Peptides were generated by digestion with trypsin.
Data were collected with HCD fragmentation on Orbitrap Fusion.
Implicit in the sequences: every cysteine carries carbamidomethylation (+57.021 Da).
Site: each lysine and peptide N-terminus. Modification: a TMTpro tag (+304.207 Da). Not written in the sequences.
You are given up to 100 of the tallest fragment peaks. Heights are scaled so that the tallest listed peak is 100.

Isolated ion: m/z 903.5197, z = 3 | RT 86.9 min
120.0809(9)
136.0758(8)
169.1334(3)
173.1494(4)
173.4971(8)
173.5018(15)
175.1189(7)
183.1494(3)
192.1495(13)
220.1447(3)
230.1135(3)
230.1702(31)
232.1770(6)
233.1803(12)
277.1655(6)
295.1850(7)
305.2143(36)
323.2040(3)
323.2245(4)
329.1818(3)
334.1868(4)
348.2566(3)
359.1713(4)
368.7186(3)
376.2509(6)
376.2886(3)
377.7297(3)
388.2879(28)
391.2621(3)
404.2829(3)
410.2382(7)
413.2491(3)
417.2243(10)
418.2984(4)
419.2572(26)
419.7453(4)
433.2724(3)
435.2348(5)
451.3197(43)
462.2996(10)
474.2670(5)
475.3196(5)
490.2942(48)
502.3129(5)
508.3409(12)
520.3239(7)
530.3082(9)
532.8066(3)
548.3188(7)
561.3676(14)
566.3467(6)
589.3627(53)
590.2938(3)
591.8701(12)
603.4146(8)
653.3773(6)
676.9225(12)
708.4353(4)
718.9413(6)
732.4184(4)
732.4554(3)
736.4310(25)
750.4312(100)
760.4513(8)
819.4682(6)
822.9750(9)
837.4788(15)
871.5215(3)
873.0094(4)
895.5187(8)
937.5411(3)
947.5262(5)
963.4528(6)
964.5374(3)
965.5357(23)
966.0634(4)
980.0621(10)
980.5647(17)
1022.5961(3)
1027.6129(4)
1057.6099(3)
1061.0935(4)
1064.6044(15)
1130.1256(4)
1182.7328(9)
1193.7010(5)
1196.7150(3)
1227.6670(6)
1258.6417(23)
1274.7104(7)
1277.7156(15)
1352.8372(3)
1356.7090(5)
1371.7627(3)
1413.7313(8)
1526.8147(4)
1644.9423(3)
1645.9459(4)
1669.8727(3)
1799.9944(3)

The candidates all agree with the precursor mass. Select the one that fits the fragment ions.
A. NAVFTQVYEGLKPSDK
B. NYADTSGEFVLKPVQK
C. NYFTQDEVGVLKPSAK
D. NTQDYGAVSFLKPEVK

Select A (NAVFTQVYEGLKPSDK). Count of matched b and y ions: 22 for A, 2 for B, 2 for C and 2 for D.

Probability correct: 99%
Explained peaks:
451.3197: y(1)
566.3467: y(2)
653.3773: y(3)
750.4312: y(4)
1182.7328: y(5)
591.8701: y(5)^2
1352.8372: y(7)
676.9225: y(7)^2
1644.9423: y(9)
822.9750: y(9)^2
419.2572: b(1)
490.2942: b(2)
589.3627: b(3)
736.4310: b(4)
837.4788: b(5)
965.5357: b(6)
1064.6044: b(7)
1227.6670: b(8)
1356.7090: b(9)
1413.7313: b(10)
1526.8147: b(11)
980.0621: b(12)^2
732.4184: y(4)-H2O
819.4682: b(5)-H2O
947.5262: b(6)-H2O
391.2621: a(1)
462.2996: a(2)
561.3676: a(3)
708.4353: a(4)
937.5411: a(6)
230.1135: internal TQ
329.1818: internal TQV
603.4146: internal GLK
732.4554: internal EGLK
120.0809: imm F
136.0758: imm Y
305.2143: intact tag
980.5647: b(12)^2 M+1
1645.9459: y(9) M+1